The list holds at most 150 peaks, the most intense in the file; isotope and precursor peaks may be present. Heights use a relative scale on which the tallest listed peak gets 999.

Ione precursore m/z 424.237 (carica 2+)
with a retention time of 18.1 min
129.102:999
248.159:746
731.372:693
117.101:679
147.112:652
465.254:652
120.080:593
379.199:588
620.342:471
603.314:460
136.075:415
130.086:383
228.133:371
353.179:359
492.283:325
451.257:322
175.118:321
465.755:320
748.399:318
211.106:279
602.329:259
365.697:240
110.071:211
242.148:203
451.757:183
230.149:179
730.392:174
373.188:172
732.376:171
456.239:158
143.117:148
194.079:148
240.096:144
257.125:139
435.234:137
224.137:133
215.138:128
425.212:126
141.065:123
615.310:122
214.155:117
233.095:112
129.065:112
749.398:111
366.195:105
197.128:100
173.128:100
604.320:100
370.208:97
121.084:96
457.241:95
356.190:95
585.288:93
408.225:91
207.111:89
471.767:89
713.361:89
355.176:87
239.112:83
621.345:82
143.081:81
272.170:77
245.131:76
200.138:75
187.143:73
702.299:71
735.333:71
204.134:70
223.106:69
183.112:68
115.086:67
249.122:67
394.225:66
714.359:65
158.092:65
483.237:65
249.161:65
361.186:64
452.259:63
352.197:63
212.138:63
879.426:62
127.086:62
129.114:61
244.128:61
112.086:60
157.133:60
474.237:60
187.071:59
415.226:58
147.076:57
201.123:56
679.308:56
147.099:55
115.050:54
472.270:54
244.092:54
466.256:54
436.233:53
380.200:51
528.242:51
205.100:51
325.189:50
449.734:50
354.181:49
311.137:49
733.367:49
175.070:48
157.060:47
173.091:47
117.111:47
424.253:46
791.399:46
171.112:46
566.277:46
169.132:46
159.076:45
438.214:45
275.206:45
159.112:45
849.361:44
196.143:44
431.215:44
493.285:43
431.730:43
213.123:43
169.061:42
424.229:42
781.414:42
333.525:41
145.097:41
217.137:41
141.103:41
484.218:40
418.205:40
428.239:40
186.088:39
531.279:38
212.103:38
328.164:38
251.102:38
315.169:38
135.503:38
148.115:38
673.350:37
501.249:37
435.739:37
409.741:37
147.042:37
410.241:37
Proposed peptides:
1. VQQLMTK | 99%
Chemical formula: C36H66N10O11S
Theoretical neutral mass: 846.4633 Da
Bond coverage: 6 of 6
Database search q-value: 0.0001
From protein: Eukaryotic translation initiation factor 4 gamma 3 (EIF4G3, O43432)
Residues: 1014-1020
Organism: Homo sapiens
Peak labels: y1 147.112, y2 248.159, y3 379.199, y4 492.283, y5 620.342, y6 748.399, b2 228.133, b3 356.190, y1-H2O 129.102, y1-NH3 130.086, y2-H2O 230.149, y3-H2O 361.186, y5-H2O 602.329, y5-NH3 603.314, y6-H2O 730.392, y6-NH3 731.372, y6-H2O++ 365.697, b2-NH3 211.106, a2 200.138, internal-MT-CO 205.100, internal-QL-CO 214.155, internal-LM-CO 217.137, internal-MT 233.095, internal-QL 242.148, internal-LM 245.131, internal-QQ 257.125, internal-QQL 370.208, internal-QLM 373.188, internal-QLMT 474.237, internal-QQLM 501.249, y1 isotope 148.115, y2 isotope 249.161, y6-H2O++ isotope 366.195, y3 isotope 380.200, y4 isotope 493.285, y5-NH3 isotope 604.320, y5 isotope 621.345, y6-NH3 isotope 732.376, y6 isotope 749.398

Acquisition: Source species: Homo sapiens. The study looks for interaction partners that may mediate oncogenesis driven by the FGFR3-TACC3 fusion in lung cancer. FLAG immunoprecipitates from A549 cells expressing FGFR3 or one of two FGFR3-TACC3 fusion variants (FTS, FTL) were analysed by label-free quantitative proteomics. Conditions of this sample: strain: A549; material: cell lysate immunoprecipitate; extract: anti-FLAG immunoprecipitation. Proteins were subjected to digestion with trypsin. Instrument used: Orbitrap Exploris 480. Fragmentation used: HCD.